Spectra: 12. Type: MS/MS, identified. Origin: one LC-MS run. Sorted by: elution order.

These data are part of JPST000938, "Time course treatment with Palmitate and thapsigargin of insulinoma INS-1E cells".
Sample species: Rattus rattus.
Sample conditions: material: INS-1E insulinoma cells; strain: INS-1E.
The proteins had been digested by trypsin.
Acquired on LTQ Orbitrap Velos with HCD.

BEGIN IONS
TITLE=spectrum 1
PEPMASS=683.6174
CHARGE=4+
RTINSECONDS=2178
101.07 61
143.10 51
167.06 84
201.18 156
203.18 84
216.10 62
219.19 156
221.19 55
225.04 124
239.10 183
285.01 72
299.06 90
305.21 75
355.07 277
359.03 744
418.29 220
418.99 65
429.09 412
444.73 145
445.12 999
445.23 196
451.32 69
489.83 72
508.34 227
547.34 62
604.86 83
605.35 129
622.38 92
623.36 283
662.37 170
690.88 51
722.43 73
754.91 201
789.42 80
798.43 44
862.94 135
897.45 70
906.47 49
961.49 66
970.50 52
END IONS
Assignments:
m/z 451.32: y1 +K[iTRAQ8plex]
m/z 508.34: y2 +G
m/z 622.38: y3 +N
m/z 418.29: b1 +[iTRAQ8plex]-I
m/z 489.83: b3++ +QK[iTRAQ8plex]
m/z 547.34: b4++ +D
m/z 604.86: b5++ +D
m/z 662.37: b6++ +D
m/z 690.88: b7++ +G
m/z 754.91: b8++ +Q
m/z 798.43: b9++ +S
m/z 862.94: b10++ +E
m/z 906.47: b11++ +S
m/z 970.50: b12++ +Q
m/z 605.35: y3-NH3
m/z 789.42: b9-H2O++
m/z 897.45: b11-H2O++
m/z 961.49: b12-H2O++
m/z 101.07: Q immonium
m/z 305.21: intact tag
Proposed sequence: [iTRAQ8plex]-IQK[iTRAQ8plex]DDDGQSESQAVNGK[iTRAQ8plex]
Estimated probability: 99%
Elemental formula: C93[13C]21H191N32[15N]3O41; Calculated monoisotopic mass: 2730.4552 Da; Share of listed intensity explained: 32%; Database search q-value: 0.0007; From protein: Chromogranin-A (Chga, P10354); Neutral mass: 2730.440 Da

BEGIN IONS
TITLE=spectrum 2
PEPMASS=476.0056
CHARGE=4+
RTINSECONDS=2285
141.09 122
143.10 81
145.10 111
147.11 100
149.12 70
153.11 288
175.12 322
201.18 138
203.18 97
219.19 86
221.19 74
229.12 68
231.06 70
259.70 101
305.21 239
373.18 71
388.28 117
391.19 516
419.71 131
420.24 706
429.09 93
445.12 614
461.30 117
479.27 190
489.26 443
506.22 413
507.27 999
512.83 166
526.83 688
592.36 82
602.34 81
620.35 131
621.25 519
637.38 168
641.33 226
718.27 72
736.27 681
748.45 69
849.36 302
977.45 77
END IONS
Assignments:
m/z 175.12: y1 +R
m/z 391.19: y3 +SE
m/z 506.22: y4 +D
m/z 621.25: y5 +D
m/z 736.27: y6 +D
m/z 849.36: y7 +L
m/z 641.33: y8++ +K[iTRAQ8plex]
m/z 420.24: b1 +[iTRAQ8plex]-D
m/z 507.27: b2 +S
m/z 620.35: b3 +I
m/z 526.83: b4++ +K[iTRAQ8plex]
m/z 373.18: y3-H2O
m/z 718.27: y6-H2O
m/z 489.26: b2-H2O
m/z 602.34: b3-H2O
m/z 479.27: a2
m/z 592.36: a3
m/z 229.12: internal-LD
m/z 231.06: internal-DD
m/z 305.21: intact tag
Proposed sequence: [iTRAQ8plex]-DSIK[iTRAQ8plex]LDDDSER
Estimated probability: 99%
Elemental formula: C65[13C]14H133N21[15N]2O30; Calculated monoisotopic mass: 1899.9999 Da; Share of listed intensity explained: 71%; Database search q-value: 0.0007; From protein: Cullin-associated NEDD8-dissociated protein 1 (Cand1, P97536); Neutral mass: 1899.993 Da

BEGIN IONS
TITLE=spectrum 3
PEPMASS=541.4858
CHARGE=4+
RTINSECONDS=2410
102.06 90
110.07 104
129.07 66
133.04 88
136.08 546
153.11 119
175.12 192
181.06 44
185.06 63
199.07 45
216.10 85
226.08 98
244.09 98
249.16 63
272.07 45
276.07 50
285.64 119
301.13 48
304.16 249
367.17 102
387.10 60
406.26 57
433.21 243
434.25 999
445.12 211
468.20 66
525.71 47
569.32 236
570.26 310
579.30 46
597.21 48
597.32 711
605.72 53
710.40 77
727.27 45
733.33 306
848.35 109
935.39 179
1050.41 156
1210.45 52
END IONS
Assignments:
m/z 175.12: y1 +R
m/z 304.16: y2 +E
m/z 433.21: y3 +E
m/z 570.26: y4 +H
m/z 285.64: y4++
m/z 733.33: y5 +Y
m/z 367.17: y5++
m/z 848.35: y6 +D
m/z 935.39: y7 +S
m/z 468.20: y7++
m/z 1050.41: y8 +D
m/z 525.71: y8++
m/z 1210.45: y9 +C[Carbamidomethyl]
m/z 605.72: y9++
m/z 727.27: y11++ +NE
m/z 434.25: b1 +[iTRAQ8plex]-E
m/z 597.32: b2 +Y
m/z 710.40: b3 +I
m/z 597.21: y9-NH3++
m/z 579.30: b2-H2O
m/z 406.26: a1
m/z 569.32: a2
m/z 216.10: internal-NE-CO
m/z 226.08: internal-NE-H2O
m/z 244.09: internal-NE
m/z 276.07: internal-C[Carbamidomethyl]D
m/z 301.13: internal-YH
m/z 102.06: E immonium
m/z 110.07: H immonium
m/z 133.04: C(cam) immonium
m/z 136.08: Y immonium
Proposed sequence: [iTRAQ8plex]-EYINEC[Carbamidomethyl]DSDYHEER
Estimated probability: 99%
Elemental formula: C83[13C]7H131N24[15N]O35S; Calculated monoisotopic mass: 2161.9165 Da; Share of listed intensity explained: 89%; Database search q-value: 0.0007; From protein: ubiquitinyl hydrolase 1 (Usp9x, A0A0G2K2C7); Neutral mass: 2161.914 Da

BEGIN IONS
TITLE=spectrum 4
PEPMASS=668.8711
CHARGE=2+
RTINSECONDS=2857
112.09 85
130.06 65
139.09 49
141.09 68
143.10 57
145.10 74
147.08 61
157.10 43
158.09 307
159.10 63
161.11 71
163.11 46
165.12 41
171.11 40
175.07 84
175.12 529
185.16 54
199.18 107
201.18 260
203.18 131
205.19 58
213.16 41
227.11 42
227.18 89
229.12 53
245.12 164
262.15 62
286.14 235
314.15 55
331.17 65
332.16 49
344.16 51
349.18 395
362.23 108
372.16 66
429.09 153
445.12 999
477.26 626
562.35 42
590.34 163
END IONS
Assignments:
m/z 175.12: y1 +R
m/z 262.15: y2 +S
m/z 349.18: y3 +S
m/z 362.23: b1 +[iTRAQ8plex]-G
m/z 477.26: b2 +D
m/z 590.34: b3 +L
m/z 158.09: y1-NH3
m/z 245.12: y2-NH3
m/z 331.17: y3-H2O
m/z 332.16: y3-NH3
m/z 562.35: a3
m/z 147.08: internal-SS-CO
m/z 171.11: internal-VA
m/z 175.07: internal-SS
m/z 185.16: internal-IV-CO
m/z 199.18: internal-LI-CO
m/z 213.16: internal-IV
m/z 227.18: internal-LI
m/z 229.12: internal-DL
m/z 286.14: internal-VAD
m/z 112.09: R-NH3 immonium
Proposed sequence: [iTRAQ8plex]-GDLIVADSSR
Estimated probability: 99%
Elemental formula: C49[13C]7H97N16[15N]O20; Calculated monoisotopic mass: 1335.7301 Da; Share of listed intensity explained: 58%; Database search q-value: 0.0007; From protein: E3 ubiquitin-protein ligase TRIM32 (Trim32, Q66H79); Neutral mass: 1335.728 Da

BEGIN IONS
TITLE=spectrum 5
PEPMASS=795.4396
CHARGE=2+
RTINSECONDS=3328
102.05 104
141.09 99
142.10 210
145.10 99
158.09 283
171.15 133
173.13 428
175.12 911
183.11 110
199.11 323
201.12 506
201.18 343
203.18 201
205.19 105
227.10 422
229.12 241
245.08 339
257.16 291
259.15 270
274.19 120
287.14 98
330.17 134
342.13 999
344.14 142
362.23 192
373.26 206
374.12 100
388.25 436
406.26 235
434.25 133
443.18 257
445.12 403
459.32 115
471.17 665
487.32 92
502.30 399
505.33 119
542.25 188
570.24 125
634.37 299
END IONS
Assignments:
m/z 175.12: y1 +R
m/z 274.19: y2 +V
m/z 373.26: y3 +V
m/z 502.30: y4 +E
m/z 406.26: b1 +[iTRAQ8plex]-T
m/z 505.33: b2 +V
m/z 634.37: b3 +E
m/z 158.09: y1-NH3
m/z 257.16: y2-NH3
m/z 487.32: b2-H2O
m/z 342.13: internal-PED
m/z 344.14: internal-DEV
m/z 374.12: internal-EDE
m/z 471.17: internal-PEDE
m/z 570.24: internal-PEDEV
m/z 102.05: E immonium
Proposed sequence: [iTRAQ8plex]-TVEIPEDEVVR
Estimated probability: 99%
Elemental formula: C62[13C]7H116N17[15N]O24; Calculated monoisotopic mass: 1588.8615 Da; Share of listed intensity explained: 47%; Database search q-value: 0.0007; From protein: Protein LYRIC (Mtdh, Q9Z1W6); Neutral mass: 1588.865 Da

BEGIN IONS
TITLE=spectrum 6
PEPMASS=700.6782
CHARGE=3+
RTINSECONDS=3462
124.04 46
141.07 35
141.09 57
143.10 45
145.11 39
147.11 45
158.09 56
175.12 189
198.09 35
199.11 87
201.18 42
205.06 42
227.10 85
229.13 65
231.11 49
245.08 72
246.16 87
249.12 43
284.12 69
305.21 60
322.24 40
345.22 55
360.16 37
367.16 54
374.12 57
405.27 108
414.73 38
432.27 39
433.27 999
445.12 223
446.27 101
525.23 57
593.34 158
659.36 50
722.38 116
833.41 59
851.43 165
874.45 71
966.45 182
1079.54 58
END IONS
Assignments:
m/z 175.12: y1 +R
m/z 246.16: y2 +A
m/z 345.22: y3 +V
m/z 446.27: y4 +T
m/z 593.34: y5 +F
m/z 722.38: y6 +E
m/z 851.43: y7 +E
m/z 966.45: y8 +D
m/z 1079.54: y9 +I
m/z 433.27: b1 +[iTRAQ8plex]-Q
m/z 659.36: b3 +PE
m/z 874.45: b6 +GTG
m/z 158.09: y1-NH3
m/z 229.13: y2-NH3
m/z 833.41: y7-H2O
m/z 405.27: a1
m/z 199.11: internal-PE-CO
m/z 205.06: internal-GM[Oxidation]
m/z 227.10: internal-PE
m/z 231.11: internal-FT-H2O
m/z 245.08: internal-DE
m/z 249.12: internal-FT
m/z 284.12: internal-PEG
m/z 374.12: internal-DEE
m/z 305.21: intact tag
Proposed sequence: [iTRAQ8plex]-QPEGTGM[Oxidation]IDEEFTVAR
Estimated probability: 99%
Elemental formula: C82[13C]7H142N23[15N]O32S; Calculated monoisotopic mass: 2099.0148 Da; Share of listed intensity explained: 79%; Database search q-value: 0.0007; From protein: Kinesin-1 heavy chain (Kif5b, Q2PQA9); Neutral mass: 2099.013 Da

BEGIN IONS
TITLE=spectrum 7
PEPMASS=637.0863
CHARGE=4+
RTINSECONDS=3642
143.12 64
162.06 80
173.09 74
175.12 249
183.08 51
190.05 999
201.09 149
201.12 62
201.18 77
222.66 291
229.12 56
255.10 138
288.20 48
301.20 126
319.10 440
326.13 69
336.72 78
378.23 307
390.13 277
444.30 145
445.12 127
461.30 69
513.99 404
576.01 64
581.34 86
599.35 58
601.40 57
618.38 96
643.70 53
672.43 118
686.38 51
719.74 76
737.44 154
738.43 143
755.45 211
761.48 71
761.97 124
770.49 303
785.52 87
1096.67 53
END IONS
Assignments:
m/z 175.12: y1 +R
m/z 444.30: y3 +LR
m/z 222.66: y3++
m/z 755.45: y6 +PVD
m/z 378.23: y6++
m/z 770.49: y11++
m/z 513.99: y11+++
m/z 576.01: y13+++ +AD
m/z 686.38: y16+++ +ESD
m/z 190.05: b1 +[Acetyl]-M[Oxidation]
m/z 319.10: b2 +E
m/z 390.13: b3 +A
m/z 737.44: y6-H2O
m/z 738.43: y6-NH3
m/z 761.48: y11-H2O++
m/z 761.97: y11-NH3++
m/z 255.10: b2-CH4SO
m/z 326.13: b3-CH4SO
m/z 162.06: a1
m/z 173.09: internal-EA-CO
m/z 183.08: internal-EA-H2O
m/z 201.09: internal-EA
m/z 201.12: internal-VE-CO
m/z 229.12: internal-VE
m/z 581.34: internal-PVDLR
m/z 601.40: internal-PK[iTRAQ8plex]A
m/z 672.43: internal-PK[iTRAQ8plex]AA
m/z 785.52: internal-PK[iTRAQ8plex]AAI
Proposed sequence: [Acetyl]-M[Oxidation]EAVESDADPK[iTRAQ8plex]AAIPVDLRR
Estimated probability: 90%
Elemental formula: C101[13C]7H181N30[15N]O37S; Calculated monoisotopic mass: 2544.3161 Da; Share of listed intensity explained: 85%; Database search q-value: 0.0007; From protein: General transcription factor 3C polypeptide 5 (Gtf3c5, A1L1K6); Neutral mass: 2544.316 Da

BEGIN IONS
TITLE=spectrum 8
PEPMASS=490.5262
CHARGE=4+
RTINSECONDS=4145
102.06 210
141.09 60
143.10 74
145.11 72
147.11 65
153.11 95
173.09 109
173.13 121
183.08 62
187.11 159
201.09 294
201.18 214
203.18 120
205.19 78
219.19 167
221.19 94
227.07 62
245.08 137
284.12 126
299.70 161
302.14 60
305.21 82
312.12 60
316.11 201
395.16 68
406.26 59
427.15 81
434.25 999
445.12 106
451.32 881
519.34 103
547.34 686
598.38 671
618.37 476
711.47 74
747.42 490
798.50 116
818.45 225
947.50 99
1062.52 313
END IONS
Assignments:
m/z 451.32: y1 +K[iTRAQ8plex]
m/z 598.38: y2 +F
m/z 299.70: y2++
m/z 711.47: y3 +I
m/z 798.50: y4 +S
m/z 434.25: b1 +[iTRAQ8plex]-E
m/z 547.34: b2 +L
m/z 618.37: b3 +A
m/z 747.42: b4 +E
m/z 818.45: b5 +A
m/z 947.50: b6 +E
m/z 1062.52: b7 +D
m/z 406.26: a1
m/z 519.34: a2
m/z 173.09: internal-AE-CO
m/z 183.08: internal-AE-H2O
m/z 187.11: internal-VS
m/z 201.09: internal-AE
m/z 227.07: internal-ED-H2O
m/z 245.08: internal-ED
m/z 284.12: internal-DVS-H2O
m/z 302.14: internal-DVS
m/z 316.11: internal-AED
m/z 102.06: E immonium
m/z 305.21: intact tag
Proposed sequence: [iTRAQ8plex]-ELAEAEDVSIFK[iTRAQ8plex]
Estimated probability: 99%
Elemental formula: C74[13C]14H143N19[15N]2O28; Calculated monoisotopic mass: 1958.0822 Da; Share of listed intensity explained: 82%; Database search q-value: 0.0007; Neutral mass: 1958.076 Da

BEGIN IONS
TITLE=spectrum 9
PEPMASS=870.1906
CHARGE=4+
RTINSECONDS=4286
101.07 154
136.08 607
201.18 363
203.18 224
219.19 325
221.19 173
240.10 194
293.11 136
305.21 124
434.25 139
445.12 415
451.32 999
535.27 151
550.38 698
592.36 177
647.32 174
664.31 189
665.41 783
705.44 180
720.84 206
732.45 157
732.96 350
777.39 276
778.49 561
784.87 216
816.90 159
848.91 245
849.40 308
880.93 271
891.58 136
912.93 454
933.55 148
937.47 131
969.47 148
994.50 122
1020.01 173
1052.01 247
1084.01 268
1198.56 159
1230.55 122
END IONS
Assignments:
m/z 451.32: y1 +K[iTRAQ8plex]
m/z 550.38: y2 +V
m/z 665.41: y3 +D
m/z 778.49: y4 +L
m/z 891.58: y5 +L
m/z 434.25: b1 +[iTRAQ8plex]-E
m/z 647.32: b8++
m/z 720.84: b9++ +M[Oxidation]
m/z 784.87: b10++ +Q
m/z 848.91: b11++ +Q
m/z 912.93: b12++ +Q
m/z 969.47: b13++ +L
m/z 1084.01: b15++ +ND
m/z 293.11: internal-YE
m/z 101.07: Q immonium
m/z 136.08: Y immonium
m/z 305.21: intact tag
m/z 849.40: b11++ isotope
Proposed sequence: [iTRAQ8plex]-EM[Oxidation]AEIRDQM[Oxidation]QQQLNDYEQLLDVK[iTRAQ8plex]
Estimated probability: 99%
Elemental formula: C133[13C]14H241N39[15N]2O51S2; Calculated monoisotopic mass: 3476.7377 Da; Share of listed intensity explained: 57%; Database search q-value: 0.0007; Neutral mass: 3476.733 Da

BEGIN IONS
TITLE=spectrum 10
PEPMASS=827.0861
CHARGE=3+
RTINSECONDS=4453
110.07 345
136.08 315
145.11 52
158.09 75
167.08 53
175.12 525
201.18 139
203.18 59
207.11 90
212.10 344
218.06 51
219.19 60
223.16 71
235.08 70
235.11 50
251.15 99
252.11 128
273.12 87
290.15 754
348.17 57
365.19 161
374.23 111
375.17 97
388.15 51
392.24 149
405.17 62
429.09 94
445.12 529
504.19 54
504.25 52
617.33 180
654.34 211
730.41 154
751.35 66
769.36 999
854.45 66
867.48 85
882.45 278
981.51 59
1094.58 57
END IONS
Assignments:
m/z 175.12: y1 +R
m/z 290.15: y2 +D
m/z 405.17: y3 +D
m/z 617.33: y5 +IV
m/z 730.41: y6 +L
m/z 867.48: y7 +H
m/z 981.51: y8 +N
m/z 1094.58: y9 +L
m/z 392.24: b1 +[iTRAQ8plex]-S
m/z 654.34: b3 +FD
m/z 769.36: b4 +D
m/z 882.45: b5 +I
m/z 158.09: y1-NH3
m/z 273.12: y2-NH3
m/z 388.15: y3-NH3
m/z 751.35: b4-H2O
m/z 854.45: a5
m/z 212.10: internal-PN
m/z 223.16: internal-HL-CO
m/z 251.15: internal-HL
m/z 252.11: internal-NH
m/z 365.19: internal-LNH
m/z 375.17: internal-PNY
m/z 110.07: H immonium
m/z 136.08: Y immonium
Proposed sequence: [iTRAQ8plex]-SFDDIPNYELNHLIVDDR
Estimated probability: 99%
Elemental formula: C103[13C]7H167N28[15N]O36; Calculated monoisotopic mass: 2478.2334 Da; Share of listed intensity explained: 78%; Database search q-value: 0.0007; From protein: Carbohydrate sulfotransferase (Chst12, A0A8I5ZQK5); Neutral mass: 2478.236 Da

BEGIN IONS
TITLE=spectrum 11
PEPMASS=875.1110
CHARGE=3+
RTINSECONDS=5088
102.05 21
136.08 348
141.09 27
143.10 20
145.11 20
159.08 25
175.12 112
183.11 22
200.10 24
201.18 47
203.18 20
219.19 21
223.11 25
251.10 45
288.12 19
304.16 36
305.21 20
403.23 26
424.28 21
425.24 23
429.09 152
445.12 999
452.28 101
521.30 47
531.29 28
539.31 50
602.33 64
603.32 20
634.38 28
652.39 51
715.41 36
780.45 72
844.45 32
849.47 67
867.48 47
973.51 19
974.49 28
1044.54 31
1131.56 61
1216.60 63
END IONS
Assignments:
m/z 175.12: y1 +R
m/z 304.16: y2 +E
m/z 403.23: y3 +V
m/z 531.29: y4 +Q
m/z 602.33: y5 +A
m/z 715.41: y6 +L
m/z 844.45: y7 +E
m/z 973.51: y8 +E
m/z 1044.54: y9 +A
m/z 1131.56: y10 +S
m/z 452.28: b1 +[iTRAQ8plex]-F
m/z 539.31: b2 +S
m/z 652.39: b3 +L
m/z 780.45: b4 +Q
m/z 867.48: b5 +S
m/z 1216.60: b8 +YAD
m/z 521.30: b2-H2O
m/z 634.38: b3-H2O
m/z 849.47: b5-H2O
m/z 424.28: a1
m/z 159.08: internal-SA
m/z 200.10: internal-AQ
m/z 223.11: internal-SY-CO
m/z 251.10: internal-SY
m/z 288.12: internal-SAE
m/z 102.05: E immonium
m/z 136.08: Y immonium
m/z 305.21: intact tag
m/z 603.32: y5 isotope
Proposed sequence: [iTRAQ8plex]-FSLQSYADYISAEELAQVER
Estimated probability: 99%
Elemental formula: C110[13C]7H179N28[15N]O39; Calculated monoisotopic mass: 2622.3120 Da; Share of listed intensity explained: 53%; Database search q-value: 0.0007; From protein: E3 ubiquitin-protein ligase RNF123 (Rnf123, D3ZXK7); Neutral mass: 2622.311 Da

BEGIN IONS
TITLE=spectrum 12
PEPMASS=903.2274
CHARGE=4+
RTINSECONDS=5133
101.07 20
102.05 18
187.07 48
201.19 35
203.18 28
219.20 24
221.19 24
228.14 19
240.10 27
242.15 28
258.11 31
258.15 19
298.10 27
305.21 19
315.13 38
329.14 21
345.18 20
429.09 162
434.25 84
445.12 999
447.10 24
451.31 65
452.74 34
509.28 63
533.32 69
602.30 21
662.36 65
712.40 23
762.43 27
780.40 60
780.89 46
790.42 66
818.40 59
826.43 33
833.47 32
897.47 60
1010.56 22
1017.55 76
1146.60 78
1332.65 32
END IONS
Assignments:
m/z 451.31: y1 +K[iTRAQ8plex]
m/z 712.40: y3 +NM[Oxidation]
m/z 826.43: y4 +N
m/z 897.47: y5 +A
m/z 1010.56: y6 +L
m/z 434.25: b1 +[iTRAQ8plex]-E
m/z 533.32: b2 +V
m/z 662.36: b3 +E
m/z 790.42: b4 +Q
m/z 1017.55: b6 +NL
m/z 1146.60: b7 +E
m/z 1332.65: b9 +GE
m/z 833.47: y5-CH4SO
m/z 762.43: a4
m/z 242.15: internal-VAA
m/z 258.15: internal-SGL
m/z 315.13: internal-GEQ
m/z 329.14: internal-QEA
m/z 345.18: internal-LSSG
m/z 101.07: Q immonium
m/z 102.05: E immonium
m/z 305.21: intact tag
Proposed sequence: [iTRAQ8plex]-EVEQNLEGEQVAALSSGLIQEALANNM[Oxidation]K[iTRAQ8plex]
Estimated probability: 90%
Elemental formula: C139[13C]14H257N41[15N]2O54S; Calculated monoisotopic mass: 3608.8817 Da; Share of listed intensity explained: 35%; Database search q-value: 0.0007; From protein: Microtubule-actin cross-linking factor 1 (Macf1, D3ZHV2); Neutral mass: 3608.880 Da